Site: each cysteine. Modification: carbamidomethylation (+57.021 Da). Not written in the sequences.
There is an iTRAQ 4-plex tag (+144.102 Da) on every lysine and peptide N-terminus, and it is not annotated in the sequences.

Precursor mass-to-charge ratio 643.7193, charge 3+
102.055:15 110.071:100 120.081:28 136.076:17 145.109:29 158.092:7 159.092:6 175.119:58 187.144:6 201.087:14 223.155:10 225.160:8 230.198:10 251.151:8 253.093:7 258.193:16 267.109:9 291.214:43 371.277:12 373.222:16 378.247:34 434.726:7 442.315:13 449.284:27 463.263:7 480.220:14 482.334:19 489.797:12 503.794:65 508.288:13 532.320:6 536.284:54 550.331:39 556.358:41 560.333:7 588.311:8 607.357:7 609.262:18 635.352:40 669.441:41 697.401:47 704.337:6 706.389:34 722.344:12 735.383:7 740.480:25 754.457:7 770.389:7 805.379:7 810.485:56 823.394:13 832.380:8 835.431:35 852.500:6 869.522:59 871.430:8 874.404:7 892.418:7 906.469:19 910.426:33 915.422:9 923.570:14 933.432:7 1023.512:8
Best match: LIANLAEHILFTASK (confident)
Modified residues: only the fixed ones
Formula: C84[13C]6H149N21[15N]2O23
Calculated mass: 1928.1339 Da
Precursor error: +1.1 ppm
Protein: Glycerol-3-phosphate acyltransferase 1, mitochondrial (Gpam, Q61586)
Residues: 464-478
Neutral mass: 1928.136 Da
Order taken from the database: none
Peak identities:
102.055 15 Imm-E
110.071 100 Imm-H
120.081 28 Imm-F
136.076 17 none
145.109 29 cleaved tag
158.092 7 none
159.092 6 none
175.119 58 none
187.144 6 none
201.087 14 int. AE
223.155 10 int. HI-CO
225.160 8 none
230.198 10 a1
251.151 8 int. HI
253.093 7 none
258.193 16 b1
267.109 9 int. EH
291.214 43 y1
371.277 12 b2
373.222 16 none
378.247 34 y2
434.726 7 none
442.315 13 b3
449.284 27 y3
463.263 7 none
480.220 14 none
482.334 19 none
489.797 12 none
503.794 65 b8 2+
508.288 13 none
532.320 6 y4-H2O
536.284 54 none
550.331 39 y4
556.358 41 b4
560.333 7 b9 2+
588.311 8 none
607.357 7 none
609.262 18 none
635.352 40 none
669.441 41 b5
697.401 47 y5
704.337 6 none
706.389 34 none
722.344 12 none
735.383 7 none
740.480 25 b6
754.457 7 none
770.389 7 none
805.379 7 none
810.485 56 y6
823.394 13 none
832.380 8 none
835.431 35 none
852.500 6 b7-NH3
869.522 59 b7
871.430 8 none
874.404 7 none
892.418 7 none
906.469 19 none
910.426 33 none
915.422 9 none
923.570 14 y7
933.432 7 none
1023.512 8 none

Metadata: The biological source of the sample is Mus musculus. Conditions of this sample: material: sperm; itraq mix: Cmtm4 knockout and wild type. The peptides come from proteins digested with trypsin. Instrument used: Q Exactive.